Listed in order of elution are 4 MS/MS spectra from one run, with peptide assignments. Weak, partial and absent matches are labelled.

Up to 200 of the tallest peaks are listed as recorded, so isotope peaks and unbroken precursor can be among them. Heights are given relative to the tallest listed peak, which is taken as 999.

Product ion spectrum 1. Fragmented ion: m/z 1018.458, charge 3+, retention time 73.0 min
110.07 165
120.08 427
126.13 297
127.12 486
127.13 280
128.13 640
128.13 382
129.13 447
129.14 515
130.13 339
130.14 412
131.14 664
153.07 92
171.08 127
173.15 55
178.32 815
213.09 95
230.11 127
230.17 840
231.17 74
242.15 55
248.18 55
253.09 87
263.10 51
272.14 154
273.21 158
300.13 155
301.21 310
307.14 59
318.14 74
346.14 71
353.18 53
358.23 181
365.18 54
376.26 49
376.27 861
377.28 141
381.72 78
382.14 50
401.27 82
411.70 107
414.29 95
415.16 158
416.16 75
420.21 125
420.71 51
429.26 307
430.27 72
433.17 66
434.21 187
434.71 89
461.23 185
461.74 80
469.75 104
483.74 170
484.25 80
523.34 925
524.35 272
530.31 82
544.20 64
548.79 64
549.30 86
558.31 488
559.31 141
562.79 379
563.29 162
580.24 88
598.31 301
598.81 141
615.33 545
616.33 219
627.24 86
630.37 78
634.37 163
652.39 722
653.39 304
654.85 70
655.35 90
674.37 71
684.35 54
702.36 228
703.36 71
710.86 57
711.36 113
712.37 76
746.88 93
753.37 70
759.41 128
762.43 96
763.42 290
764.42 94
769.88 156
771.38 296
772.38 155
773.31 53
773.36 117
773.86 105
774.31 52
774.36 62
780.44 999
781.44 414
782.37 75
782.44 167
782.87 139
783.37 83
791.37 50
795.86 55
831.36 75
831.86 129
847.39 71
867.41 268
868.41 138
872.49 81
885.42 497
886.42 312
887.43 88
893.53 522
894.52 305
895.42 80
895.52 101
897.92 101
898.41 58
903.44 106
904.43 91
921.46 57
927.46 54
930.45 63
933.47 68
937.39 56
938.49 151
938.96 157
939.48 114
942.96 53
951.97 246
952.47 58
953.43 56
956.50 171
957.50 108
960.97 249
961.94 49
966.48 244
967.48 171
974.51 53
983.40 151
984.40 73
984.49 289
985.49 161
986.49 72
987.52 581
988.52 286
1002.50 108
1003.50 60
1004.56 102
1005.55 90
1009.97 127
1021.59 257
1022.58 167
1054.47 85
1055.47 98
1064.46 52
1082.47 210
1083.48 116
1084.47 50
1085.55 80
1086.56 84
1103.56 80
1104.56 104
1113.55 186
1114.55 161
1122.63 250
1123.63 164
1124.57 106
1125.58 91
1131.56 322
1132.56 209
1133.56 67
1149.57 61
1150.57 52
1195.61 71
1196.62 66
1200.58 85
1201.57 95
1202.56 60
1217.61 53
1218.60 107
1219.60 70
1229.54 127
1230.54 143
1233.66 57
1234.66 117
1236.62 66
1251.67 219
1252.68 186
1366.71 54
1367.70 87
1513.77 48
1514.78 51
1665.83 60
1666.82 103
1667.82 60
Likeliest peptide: not identified

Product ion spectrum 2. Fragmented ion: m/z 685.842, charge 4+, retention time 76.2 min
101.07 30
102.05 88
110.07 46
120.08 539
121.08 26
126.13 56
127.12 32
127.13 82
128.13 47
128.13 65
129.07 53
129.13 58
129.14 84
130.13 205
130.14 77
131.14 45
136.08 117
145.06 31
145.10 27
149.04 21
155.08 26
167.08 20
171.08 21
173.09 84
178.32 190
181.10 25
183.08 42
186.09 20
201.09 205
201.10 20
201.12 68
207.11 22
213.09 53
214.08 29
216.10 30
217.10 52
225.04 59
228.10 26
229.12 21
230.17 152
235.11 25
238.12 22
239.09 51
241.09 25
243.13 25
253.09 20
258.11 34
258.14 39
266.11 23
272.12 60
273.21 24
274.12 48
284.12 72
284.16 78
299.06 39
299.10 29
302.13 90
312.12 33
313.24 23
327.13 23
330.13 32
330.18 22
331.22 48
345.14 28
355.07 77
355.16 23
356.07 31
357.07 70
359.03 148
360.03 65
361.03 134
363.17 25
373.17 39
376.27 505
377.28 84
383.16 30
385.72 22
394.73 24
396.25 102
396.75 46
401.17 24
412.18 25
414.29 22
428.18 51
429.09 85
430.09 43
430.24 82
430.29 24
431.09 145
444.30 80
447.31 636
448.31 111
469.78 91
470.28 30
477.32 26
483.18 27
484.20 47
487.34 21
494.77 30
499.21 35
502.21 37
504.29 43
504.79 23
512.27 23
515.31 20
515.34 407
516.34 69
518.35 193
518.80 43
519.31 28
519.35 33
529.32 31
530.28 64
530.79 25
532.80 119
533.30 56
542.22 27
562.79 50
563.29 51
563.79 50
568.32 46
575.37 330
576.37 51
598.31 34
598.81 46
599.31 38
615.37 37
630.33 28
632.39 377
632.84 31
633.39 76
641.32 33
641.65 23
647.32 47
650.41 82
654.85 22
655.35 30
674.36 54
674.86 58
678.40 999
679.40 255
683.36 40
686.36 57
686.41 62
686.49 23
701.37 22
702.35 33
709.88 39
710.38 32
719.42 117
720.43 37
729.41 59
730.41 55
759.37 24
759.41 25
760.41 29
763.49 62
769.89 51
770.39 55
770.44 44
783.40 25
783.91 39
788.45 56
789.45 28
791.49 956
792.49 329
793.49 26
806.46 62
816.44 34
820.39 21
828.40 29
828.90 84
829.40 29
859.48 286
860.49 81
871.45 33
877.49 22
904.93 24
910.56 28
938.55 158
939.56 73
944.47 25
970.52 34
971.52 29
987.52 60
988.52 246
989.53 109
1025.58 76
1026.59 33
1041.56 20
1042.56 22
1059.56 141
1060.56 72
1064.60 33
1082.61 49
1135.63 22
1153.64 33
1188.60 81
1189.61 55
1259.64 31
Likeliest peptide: (tmt)-TLAYLFSGAQTAEAEAS(ph)SGGAAK(tmt) at M+1
Est. probability: 98%
Close rivals: -
Modified residues: a TMT 6/10/11-plex tag on the N-terminus, phosphorylation on S17 and a TMT 6/10/11-plex tag on K23
Molecular formula: C111[13C]8H190N27[15N]2O42P
Protein's organism: Mus musculus
Peak identities: 376.27 (y1 +K(tmt)) | 447.31 (y2 +A) | 518.35 (y3 +A) | 575.37 (y4 +G) | 632.39 (y5 +G) | 719.42 (y6 +S) | 331.22 (b1 +(tmt)-T) | 444.30 (b2 +L) | 515.34 (b3 +A) | 678.40 (b4 +Y) | 791.49 (b5 +L) | 938.55 (b6 +F) | 1025.58 (b7 +S) | 1082.61 (b8 +G) | 1153.64 (b9 +A) | 430.29 (y2-NH3) | 615.37 (y5-NH3) | 788.45 (y7-H3PO4) | 394.73 (y7-H3PO4++) | 859.48 (y8-H3PO4) | 430.24 (y8-H3PO4++) | 988.52 (y9-H3PO4) | 494.77 (y9-H3PO4++) | 1059.56 (y10-H3PO4) | 530.28 (y10-H3PO4++) | 1188.60 (y11-H3PO4) | 1259.64 (y12-H3PO4) | 630.33 (y12-H3PO4++) | 1064.60 (b8-H2O) | 1135.63 (b9-H2O) | 487.34 (a3) | 650.41 (a4) | 763.49 (a5) | 910.56 (a6) | 129.07 (GA internal) | 145.06 (SG internal) | 145.10 (TA-CO internal) | 155.08 (TA-H2O internal) | 173.09 (TA internal) | 183.08 (AE-H2O internal) | 186.09 (GGA internal) | 201.09 (AE internal) | 207.11 (AY-CO internal) | 216.10 (SGA internal) | 235.11 (AY internal) | 272.12 (AEA internal) | 284.12 (TAE-H2O internal) | 302.13 (TAE internal) | 312.12 (EAE-H2O internal) | 330.13 (EAE internal) | 363.17 (FSGA internal) | 373.17 (TAEA internal) | 401.17 (AEAE internal) | 101.07 (imm(Q)) | 102.05 (imm(E)) | 120.08 (imm(F)) | 136.08 (imm(Y)) | 230.17 (whole tag) | 126.13 (reporter ion) | 127.12 (reporter ion) | 127.13 (reporter ion) | 128.13 (reporter ion) | 128.13 (reporter ion) | 129.13 (reporter ion) | 129.14 (reporter ion) | 130.13 (reporter ion) | 130.14 (reporter ion) | 131.14 (reporter ion) | 121.08 (imm(F) isotope) | 377.28 (y1 isotope) | 448.31 (y2 isotope) | 516.34 (b3 isotope) | 519.35 (y3 isotope) | 530.79 (y10-H3PO4++ isotope) | 576.37 (y4 isotope) | 633.39 (y5 isotope) | 679.40 (b4 isotope) | 720.43 (y6 isotope) | 789.45 (y7-H3PO4 isotope) | 792.49 (b5 isotope) | 793.49 (b5 2nd isotope) | 860.49 (y8-H3PO4 isotope) | 939.56 (b6 isotope) | 989.53 (y9-H3PO4 isotope) | 1026.59 (b7 isotope) | 1060.56 (y10-H3PO4 isotope) | 1189.61 (y11-H3PO4 isotope)

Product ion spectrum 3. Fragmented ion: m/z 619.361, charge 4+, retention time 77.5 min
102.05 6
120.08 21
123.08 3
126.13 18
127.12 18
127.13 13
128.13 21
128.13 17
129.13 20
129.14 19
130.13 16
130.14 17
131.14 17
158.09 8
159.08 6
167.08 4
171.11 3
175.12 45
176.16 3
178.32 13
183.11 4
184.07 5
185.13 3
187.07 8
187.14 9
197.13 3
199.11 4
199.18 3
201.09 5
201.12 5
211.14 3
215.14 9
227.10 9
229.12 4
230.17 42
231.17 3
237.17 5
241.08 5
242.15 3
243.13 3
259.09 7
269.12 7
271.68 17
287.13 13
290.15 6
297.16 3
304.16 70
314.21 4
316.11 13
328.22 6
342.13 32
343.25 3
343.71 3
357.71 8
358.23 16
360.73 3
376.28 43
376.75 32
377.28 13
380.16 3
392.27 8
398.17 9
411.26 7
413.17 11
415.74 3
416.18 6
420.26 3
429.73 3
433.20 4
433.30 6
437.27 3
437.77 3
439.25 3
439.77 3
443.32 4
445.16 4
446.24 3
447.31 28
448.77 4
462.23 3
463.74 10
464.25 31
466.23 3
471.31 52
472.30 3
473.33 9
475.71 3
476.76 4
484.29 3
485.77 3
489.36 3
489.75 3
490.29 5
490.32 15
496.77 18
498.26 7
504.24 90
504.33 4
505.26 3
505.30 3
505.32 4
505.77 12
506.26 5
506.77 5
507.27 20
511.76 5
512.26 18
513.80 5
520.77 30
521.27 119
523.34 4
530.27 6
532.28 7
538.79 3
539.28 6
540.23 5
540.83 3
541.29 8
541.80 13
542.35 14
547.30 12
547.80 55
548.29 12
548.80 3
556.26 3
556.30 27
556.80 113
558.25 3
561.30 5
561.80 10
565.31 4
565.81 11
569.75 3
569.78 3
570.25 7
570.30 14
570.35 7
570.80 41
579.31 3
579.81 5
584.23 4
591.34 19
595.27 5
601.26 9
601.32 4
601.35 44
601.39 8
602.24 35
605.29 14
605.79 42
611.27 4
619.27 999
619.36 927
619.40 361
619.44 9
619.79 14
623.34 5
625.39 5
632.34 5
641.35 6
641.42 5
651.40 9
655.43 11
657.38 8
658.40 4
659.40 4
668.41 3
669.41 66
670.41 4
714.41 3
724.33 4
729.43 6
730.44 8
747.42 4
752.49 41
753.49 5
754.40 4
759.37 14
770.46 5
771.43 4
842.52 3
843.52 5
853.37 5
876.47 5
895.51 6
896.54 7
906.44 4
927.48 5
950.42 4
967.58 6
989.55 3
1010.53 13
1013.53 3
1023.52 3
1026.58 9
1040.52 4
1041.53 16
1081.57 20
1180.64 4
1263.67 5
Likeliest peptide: (tmt)-QIPTPEDAVTILAGSPLS(-h2o)PK(tmt)
Est. probability: 90%
Close rivals: -
Modified residues: a TMT 6/10/11-plex tag on the N-terminus, dehydration on S18 and a TMT 6/10/11-plex tag on K20
Molecular formula: C107[13C]8H190N24[15N]2O33
Protein's organism: Mus musculus
Peak identities: 376.28 (y1 +K(tmt)) | 473.33 (y2 +P) | 237.17 (y2++) | 542.35 (y3 +S(-h2o)) | 271.68 (y3++) | 655.43 (y4 +L) | 328.22 (y4++) | 752.49 (y5 +P) | 376.75 (y5++) | 420.26 (y6++ +S) | 896.54 (y7 +G) | 448.77 (y7++) | 967.58 (y8 +A) | 484.29 (y8++) | 540.83 (y9++ +L) | 358.23 (b1 +(tmt)-Q) | 471.31 (b2 +I) | 669.41 (b4 +PT) | 895.51 (b6 +PE) | 1010.53 (b7 +D) | 1081.57 (b8 +A) | 1180.64 (b9 +V) | 411.26 (y6-H2O++) | 439.77 (y7-H2O++) | 651.40 (b4-H2O) | 1263.67 (b10-H2O) | 443.32 (a2) | 641.42 (a4) | 619.36 (prec++++) | 242.15 (LAG internal) | 314.21 (VTI internal) | 316.11 (EDA internal) | 342.13 (PED internal) | 413.17 (PEDA internal) | 540.23 (PTPED internal) | 611.27 (PTPEDA internal) | 102.05 (imm(E)) | 230.17 (whole tag) | 126.13 (reporter ion) | 127.12 (reporter ion) | 127.13 (reporter ion) | 128.13 (reporter ion) | 128.13 (reporter ion) | 129.13 (reporter ion) | 129.14 (reporter ion) | 130.13 (reporter ion) | 130.14 (reporter ion) | 131.14 (reporter ion) | 231.17 (whole tag isotope) | 377.28 (y1 isotope) | 670.41 (b4 isotope) | 753.49 (y5 isotope)

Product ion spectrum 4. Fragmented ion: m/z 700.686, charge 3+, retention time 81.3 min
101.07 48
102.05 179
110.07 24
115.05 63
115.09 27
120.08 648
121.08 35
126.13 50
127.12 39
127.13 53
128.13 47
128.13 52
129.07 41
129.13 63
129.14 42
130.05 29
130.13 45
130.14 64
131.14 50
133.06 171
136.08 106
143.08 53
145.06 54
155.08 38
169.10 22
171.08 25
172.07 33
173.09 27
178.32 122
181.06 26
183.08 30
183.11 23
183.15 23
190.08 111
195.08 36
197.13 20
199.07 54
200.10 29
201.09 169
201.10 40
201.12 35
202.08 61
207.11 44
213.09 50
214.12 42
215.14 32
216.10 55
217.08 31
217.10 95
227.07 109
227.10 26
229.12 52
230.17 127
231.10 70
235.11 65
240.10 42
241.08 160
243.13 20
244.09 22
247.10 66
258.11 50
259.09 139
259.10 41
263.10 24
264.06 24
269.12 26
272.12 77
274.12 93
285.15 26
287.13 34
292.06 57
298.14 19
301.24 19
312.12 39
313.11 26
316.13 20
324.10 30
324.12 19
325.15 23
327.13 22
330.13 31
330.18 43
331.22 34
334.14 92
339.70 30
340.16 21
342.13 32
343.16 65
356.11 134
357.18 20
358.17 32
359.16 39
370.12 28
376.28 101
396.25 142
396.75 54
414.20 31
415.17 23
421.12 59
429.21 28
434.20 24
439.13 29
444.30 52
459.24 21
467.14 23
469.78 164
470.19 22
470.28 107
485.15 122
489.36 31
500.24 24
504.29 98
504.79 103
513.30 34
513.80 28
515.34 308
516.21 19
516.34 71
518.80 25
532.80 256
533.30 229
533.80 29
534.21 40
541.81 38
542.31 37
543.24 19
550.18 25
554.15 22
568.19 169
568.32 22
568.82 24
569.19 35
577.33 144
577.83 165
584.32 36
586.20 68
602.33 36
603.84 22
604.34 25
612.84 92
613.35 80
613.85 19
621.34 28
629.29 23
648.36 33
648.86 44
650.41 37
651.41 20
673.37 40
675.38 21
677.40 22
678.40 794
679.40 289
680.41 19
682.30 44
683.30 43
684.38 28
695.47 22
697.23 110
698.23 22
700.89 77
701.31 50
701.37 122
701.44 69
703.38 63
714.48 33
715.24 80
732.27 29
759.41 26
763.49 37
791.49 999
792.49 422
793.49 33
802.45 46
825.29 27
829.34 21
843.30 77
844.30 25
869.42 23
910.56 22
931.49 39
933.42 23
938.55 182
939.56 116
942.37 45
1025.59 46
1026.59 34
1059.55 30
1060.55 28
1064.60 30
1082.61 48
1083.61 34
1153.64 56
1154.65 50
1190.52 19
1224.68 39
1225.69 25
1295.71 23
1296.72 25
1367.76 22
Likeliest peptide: (tmt)-TLAYLFSGAAAAAEAESGGGG
Est. probability: 99%
Close rivals: -
Modified residues: a TMT 6/10/11-plex tag on the N-terminus
Molecular formula: C89[13C]4H143N22[15N]O32
Protein's organism: Mus musculus
Peptide ends: one end was not made by the enzyme
Peak identities: 133.06 (y2 +GG) | 190.08 (y3 +G) | 247.10 (y4 +G) | 334.14 (y5 +S) | 534.21 (y7 +AE) | 331.22 (b1 +(tmt)-T) | 444.30 (b2 +L) | 515.34 (b3 +A) | 678.40 (b4 +Y) | 791.49 (b5 +L) | 938.55 (b6 +F) | 1025.59 (b7 +S) | 1082.61 (b8 +G) | 1153.64 (b9 +A) | 1224.68 (b10 +A) | 1295.71 (b11 +A) | 115.05 (y2-H2O) | 172.07 (y3-H2O) | 316.13 (y5-H2O) | 516.21 (y7-H2O) | 1064.60 (b8-H2O) | 650.41 (a4) | 763.49 (a5) | 910.56 (a6) | 101.07 (GA-CO internal) | 115.09 (AA-CO internal) | 129.07 (GA internal) | 143.08 (AA internal) | 145.06 (SG internal) | 173.09 (AE-CO internal) | 183.08 (AE-H2O internal) | 199.07 (ES-H2O internal) | 200.10 (GAA internal) | 201.09 (AE internal) | 202.08 (SGG internal) | 207.11 (AY-CO internal) | 214.12 (AAA internal) | 216.10 (SGA internal) | 217.08 (ES internal) | 235.11 (AY internal) | 259.10 (SGGG internal) | 272.12 (AAE internal) | 285.15 (AAAA internal) | 287.13 (SGAA internal) | 312.12 (EAE-H2O internal) | 330.13 (EAE internal) | 343.16 (AAAE internal) | 102.05 (imm(E)) | 120.08 (imm(F)) | 136.08 (imm(Y)) | 230.17 (whole tag) | 126.13 (reporter ion) | 127.12 (reporter ion) | 127.13 (reporter ion) | 128.13 (reporter ion) | 128.13 (reporter ion) | 129.13 (reporter ion) | 129.14 (reporter ion) | 130.13 (reporter ion) | 130.14 (reporter ion) | 131.14 (reporter ion) | 121.08 (imm(F) isotope) | 516.34 (b3 isotope) | 651.41 (a4 isotope) | 679.40 (b4 isotope) | 680.41 (b4 2nd isotope) | 792.49 (b5 isotope) | 793.49 (b5 2nd isotope) | 939.56 (b6 isotope) | 1026.59 (b7 isotope) | 1083.61 (b8 isotope) | 1154.65 (b9 isotope) | 1225.69 (b10 isotope) | 1296.72 (b11 isotope)

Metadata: The sample was prepared from Mus musculus. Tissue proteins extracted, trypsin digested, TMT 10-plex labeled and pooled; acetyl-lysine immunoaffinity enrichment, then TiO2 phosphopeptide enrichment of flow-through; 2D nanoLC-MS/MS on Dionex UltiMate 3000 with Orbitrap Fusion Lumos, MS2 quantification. Experimental condition: strain: C57BL/6J; material: quadriceps muscle; extract: TiO2 phosphopeptide enrichment (acetyl-lysine flow-through); sex: female; mixed groups: young, aged, aged + Corylin, pooled reference. Proteins were proteolysed with trypsin. Instrument = Orbitrap Fusion Lumos.